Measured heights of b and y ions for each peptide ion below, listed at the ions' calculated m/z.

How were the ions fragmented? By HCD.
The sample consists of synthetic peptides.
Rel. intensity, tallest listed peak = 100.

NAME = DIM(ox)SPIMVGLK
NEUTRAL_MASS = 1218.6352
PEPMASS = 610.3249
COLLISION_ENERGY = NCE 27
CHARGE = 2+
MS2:
mz 147.113 intens 8.0 y(1)
mz 229.118 intens 29.0 b(2)
mz 260.197 intens 1.0 y(2)
mz 317.218 intens 18.0 y(3)
mz 376.154 intens 44.0 b(3)
mz 379.236 intens 7.0 y(7)²⁺
mz 416.287 intens 8.0 y(4)
mz 463.186 intens 10.0 b(4)
mz 496.269 intens 39.0 y(9)²⁺
mz 547.327 intens 11.0 y(5)
mz 552.811 intens 5.0 y(10)²⁺
mz 660.411 intens 4.0 y(6)
mz 673.323 intens 1.0 b(6)
mz 757.464 intens 82.0 y(7)
mz 804.363 intens 1.0 b(7)
mz 844.496 intens 100.0 y(8)
mz 903.431 intens 3.0 b(8)
mz 991.531 intens 69.0 y(9)

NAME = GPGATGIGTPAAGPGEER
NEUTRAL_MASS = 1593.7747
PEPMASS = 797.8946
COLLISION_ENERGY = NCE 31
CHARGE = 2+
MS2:
mz 155.081 intens 8.0 b(2)
mz 175.119 intens 7.0 y(1)
mz 212.103 intens 15.0 b(3)
mz 283.140 intens 16.0 b(4)
mz 304.162 intens 12.0 y(2)
mz 384.188 intens 13.0 b(5)
mz 433.204 intens 1.0 y(3)
mz 441.209 intens 10.0 b(6)
mz 442.217 intens 4.0 y(9)²⁺
mz 554.293 intens 10.0 b(7)
mz 587.278 intens 10.0 y(5)
mz 611.315 intens 3.0 b(8)
mz 644.300 intens 20.0 y(6)
mz 656.828 intens 1.0 y(14)²⁺
mz 712.362 intens 4.0 b(9)
mz 715.337 intens 13.0 y(7)
mz 769.384 intens 3.0 y(17)²⁺
mz 786.374 intens 5.0 y(8)
mz 883.427 intens 97.0 y(9)
mz 951.489 intens 1.0 b(12)
mz 984.474 intens 17.0 y(10)
mz 1041.496 intens 100.0 y(11)
mz 1154.580 intens 15.0 y(12)
mz 1211.601 intens 40.0 y(13)
mz 1312.649 intens 28.0 y(14)
mz 1383.686 intens 1.0 y(15)
mz 1440.708 intens 8.0 y(16)

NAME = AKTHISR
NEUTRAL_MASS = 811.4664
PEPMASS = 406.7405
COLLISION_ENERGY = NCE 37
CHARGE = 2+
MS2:
mz 175.119 intens 63.0 y(1)
mz 200.139 intens 22.0 b(2)
mz 256.651 intens 42.0 y(4)²⁺
mz 262.151 intens 29.0 y(2)
mz 301.187 intens 2.0 b(3)
mz 307.174 intens 12.0 y(5)²⁺
mz 371.222 intens 7.0 y(6)²⁺
mz 375.235 intens 56.0 y(3)
mz 438.246 intens 2.0 b(4)
mz 512.294 intens 63.0 y(4)
mz 613.342 intens 100.0 y(5)
mz 741.437 intens 3.0 y(6)